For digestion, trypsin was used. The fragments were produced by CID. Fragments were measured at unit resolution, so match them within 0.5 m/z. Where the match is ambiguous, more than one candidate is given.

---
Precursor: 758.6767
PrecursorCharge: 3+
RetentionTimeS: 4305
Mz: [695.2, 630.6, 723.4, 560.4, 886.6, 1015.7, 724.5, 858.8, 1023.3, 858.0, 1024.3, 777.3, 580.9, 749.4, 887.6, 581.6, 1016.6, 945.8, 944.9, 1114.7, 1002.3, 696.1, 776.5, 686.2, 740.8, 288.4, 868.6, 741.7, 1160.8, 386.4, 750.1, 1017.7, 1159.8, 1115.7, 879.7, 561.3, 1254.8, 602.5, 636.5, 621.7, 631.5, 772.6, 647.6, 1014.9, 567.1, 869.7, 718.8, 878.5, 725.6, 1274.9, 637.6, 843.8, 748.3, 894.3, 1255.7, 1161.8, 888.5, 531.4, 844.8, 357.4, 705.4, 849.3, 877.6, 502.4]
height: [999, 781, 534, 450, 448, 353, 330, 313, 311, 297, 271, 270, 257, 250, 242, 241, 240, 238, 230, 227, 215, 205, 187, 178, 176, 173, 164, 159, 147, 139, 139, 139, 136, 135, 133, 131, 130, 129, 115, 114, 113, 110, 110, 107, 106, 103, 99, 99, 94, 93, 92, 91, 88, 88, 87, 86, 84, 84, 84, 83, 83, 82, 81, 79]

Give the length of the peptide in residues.
18 amino acid residues.

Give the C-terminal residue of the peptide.
Arginine, symbol R.

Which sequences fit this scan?
TKEEYGHSEVVEYYC(pam)NPR (90%)

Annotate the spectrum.
| m/z | ion |
|---|---|
| 386.4 | y3 |
| 531.4 | b9^2 |
| 560.4 | y4 |
| 561.3 | y4 M+1 |
| 580.9 | b10^2 |
| 630.6 | b11^2 |
| 695.2 | b12^2 |
| 705.4 | y5-H2O |
| 723.4 | y5 |
| 776.5 | b13^2 |
| 858.0 | b14^2 |
| 886.6 | y6 |
| 887.6 | y6 M+1 |
| 894.3 | y14^2 |
| 944.9 | b15^2 |
| 1002.3 | b16^2 |
| 1015.7 | y7 |
| 1016.6 | y7 M+1 |
| 1023.3 | y16^2 |
| 1114.7 | y8 |
| 1115.7 | y8 M+1 |
| 1160.8 | b10 |
| 1161.8 | b10 M+1 |

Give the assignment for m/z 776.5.
The peak at m/z 776.5 is assigned to b13^2, which represents the first 13 residues (TKEEYGHSEVVEY), charge 2+.